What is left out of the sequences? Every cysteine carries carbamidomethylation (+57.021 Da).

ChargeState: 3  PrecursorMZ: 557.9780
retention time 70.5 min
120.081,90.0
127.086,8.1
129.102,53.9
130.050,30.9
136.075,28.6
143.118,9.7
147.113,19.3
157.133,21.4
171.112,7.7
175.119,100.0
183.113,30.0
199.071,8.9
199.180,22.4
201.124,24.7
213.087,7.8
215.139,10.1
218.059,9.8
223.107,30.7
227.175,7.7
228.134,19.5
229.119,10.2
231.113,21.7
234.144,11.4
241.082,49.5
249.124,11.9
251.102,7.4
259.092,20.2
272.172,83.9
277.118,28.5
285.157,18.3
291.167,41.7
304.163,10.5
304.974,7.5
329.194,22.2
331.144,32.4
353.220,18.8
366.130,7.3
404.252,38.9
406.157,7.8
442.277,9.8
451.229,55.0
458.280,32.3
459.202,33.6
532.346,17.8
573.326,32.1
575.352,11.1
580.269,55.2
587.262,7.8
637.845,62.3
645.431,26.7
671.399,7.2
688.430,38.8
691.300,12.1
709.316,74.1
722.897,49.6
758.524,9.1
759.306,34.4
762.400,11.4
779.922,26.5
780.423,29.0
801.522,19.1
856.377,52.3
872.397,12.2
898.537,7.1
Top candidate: LNGLETEGLFRLPGR, probability 99%
Modifications: none
Calculated mass: 1670.9104 Da
Share of listed intensity explained: 29%
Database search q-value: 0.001
Species: Dreissena polymorpha
Peak assignments: 120.081 (imm. F) | 175.119 (y1) | 228.134 (b2) | 285.157 (b3) | 329.194 (y3) | 442.277 (y4) | 458.280 (y8^2+) | 573.326 (y10^2+) | 637.845 (y11^2+) | 722.897 (y13^2+) | 779.922 (y14^2+) | 780.423 (y14^2+ isotope)

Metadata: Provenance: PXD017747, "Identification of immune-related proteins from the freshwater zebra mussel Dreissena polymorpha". Taxon: Dreissena polymorpha. Proteins were proteolysed with trypsin. Acquired on Q Exactive HF.